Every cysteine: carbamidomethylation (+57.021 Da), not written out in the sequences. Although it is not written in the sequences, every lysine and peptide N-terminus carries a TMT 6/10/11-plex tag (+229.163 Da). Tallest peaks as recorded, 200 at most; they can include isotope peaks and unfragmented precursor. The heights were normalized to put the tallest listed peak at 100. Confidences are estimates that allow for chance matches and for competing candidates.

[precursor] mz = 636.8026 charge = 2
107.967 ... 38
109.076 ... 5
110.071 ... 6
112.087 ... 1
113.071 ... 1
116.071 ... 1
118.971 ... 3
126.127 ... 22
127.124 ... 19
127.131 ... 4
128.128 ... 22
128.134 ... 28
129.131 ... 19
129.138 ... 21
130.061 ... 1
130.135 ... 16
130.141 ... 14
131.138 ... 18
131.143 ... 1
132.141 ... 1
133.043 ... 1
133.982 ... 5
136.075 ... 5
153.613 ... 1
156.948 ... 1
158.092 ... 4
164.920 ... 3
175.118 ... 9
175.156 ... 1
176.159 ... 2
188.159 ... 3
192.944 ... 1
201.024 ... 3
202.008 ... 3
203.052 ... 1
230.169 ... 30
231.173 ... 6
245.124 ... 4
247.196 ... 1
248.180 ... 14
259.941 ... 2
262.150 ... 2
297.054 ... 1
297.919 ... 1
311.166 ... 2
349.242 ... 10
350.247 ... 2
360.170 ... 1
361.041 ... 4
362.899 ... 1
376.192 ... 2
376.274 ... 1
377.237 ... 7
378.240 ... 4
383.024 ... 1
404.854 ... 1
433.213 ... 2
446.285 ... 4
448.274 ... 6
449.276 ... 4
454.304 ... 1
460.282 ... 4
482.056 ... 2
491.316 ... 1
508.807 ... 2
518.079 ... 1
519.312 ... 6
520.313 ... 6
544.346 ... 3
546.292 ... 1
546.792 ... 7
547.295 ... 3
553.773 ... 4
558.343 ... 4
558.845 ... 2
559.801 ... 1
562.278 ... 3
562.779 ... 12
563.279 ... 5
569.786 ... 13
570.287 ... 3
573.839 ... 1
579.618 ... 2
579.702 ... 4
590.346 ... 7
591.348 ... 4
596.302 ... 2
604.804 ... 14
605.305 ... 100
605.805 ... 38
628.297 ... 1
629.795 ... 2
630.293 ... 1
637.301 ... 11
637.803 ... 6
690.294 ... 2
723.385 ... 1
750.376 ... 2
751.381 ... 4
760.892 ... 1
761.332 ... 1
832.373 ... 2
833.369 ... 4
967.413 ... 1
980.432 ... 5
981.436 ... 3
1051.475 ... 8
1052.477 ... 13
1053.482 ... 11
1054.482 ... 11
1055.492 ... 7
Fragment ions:
112.087: R-NH3 immonium
126.127: reporter
127.124: reporter
127.131: reporter
128.128: reporter
128.134: reporter
129.131: reporter
129.138: reporter
130.135: reporter
130.141: reporter
131.138: reporter
131.143: reporter
132.141: reporter M+1
133.043: C(cam) immonium
158.092: y1-NH3
175.118: y1
230.169: cleaved tag
231.173: cleaved tag M+1
245.124: y2-NH3
262.150: y2
349.242: a1
350.247: a1 M+1
376.192: y3
377.237: b1
378.240: b1 M+1
448.274: b2
449.276: b2 M+1
491.316: a3
519.312: b3
590.346: b4
591.348: b4 M+1
604.804: parent-CH4SO++
690.294: y6-CH4SO
750.376: b5
761.332: y7-CH4SO
832.373: y8-CH4SO
Possible peptides:
- FAAACM(ox)NSR - 0.90
Elemental formula: C49[13C]4H86N15[15N]O16S2
Theoretical neutral mass: 1271.5954 Da
Error: -3.7 ppm
Share of listed intensity explained: 42%
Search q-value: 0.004
Protein match: Sterile alpha motif domain-containing protein 9-like (Samd9l, Q69Z37)
Location: 220-228
Precursor neutral mass: 1271.591 Da
Order not fixed by the main ion series: none

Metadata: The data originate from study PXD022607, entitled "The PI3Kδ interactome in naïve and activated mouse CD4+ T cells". Sample species: Mus musculus. Conditions of this sample: material: CD4+ T cell blasts; extract: streptavidin affinity purification; mixed: p110δ-AviTag vs control pull-down, unstimulated vs TCR-stimulated. Proteolytic enzyme: trypsin. Fragmentation: HCD; instrument: Q Exactive Plus.